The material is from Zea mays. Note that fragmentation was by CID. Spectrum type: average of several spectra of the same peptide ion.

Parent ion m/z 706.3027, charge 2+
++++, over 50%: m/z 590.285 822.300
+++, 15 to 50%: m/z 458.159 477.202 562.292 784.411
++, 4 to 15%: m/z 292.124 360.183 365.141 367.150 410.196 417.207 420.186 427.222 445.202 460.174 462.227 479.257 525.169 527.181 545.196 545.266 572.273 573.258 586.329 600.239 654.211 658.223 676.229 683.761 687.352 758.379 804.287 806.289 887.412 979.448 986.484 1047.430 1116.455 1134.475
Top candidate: YQQGLPAEC(cam)SMQ
Certainty: confident
Mods: carbamidomethylation on C9; Elemental formula: C58H90N16O21S2; Calculated mass: 1410.5908 Da; Backbone bonds with an ion: 9 of 11; Residues the ladder does not order: Y1-Q2, M11-Q12
Interpreted peaks: 292.12 [b2+] | 365.14 [y3+] | 420.19 [b3+] | 427.22 [internal QQGL] | 458.16 [internal PAEC(cam)] | 460.17 [b4-NH3+] | 477.20 [b4+] | 525.17 [y4+] | 545.20 [internal PAEC(cam)S] | 562.29 [a5+] | 572.27 [b5-H2O+] | 573.26 [b5-NH3+] | 590.29 [b5+] | 654.21 [y5+] | 676.23 [internal PAEC(cam)SM] | 687.35 [b6+] | 758.38 [b7+] | 804.29 [y7-H2O+] | 822.30 [y7+] | 887.41 [b8+] | 1047.43 [b9+] | 1116.46 [b10-H2O+] | 1134.48 [b10+]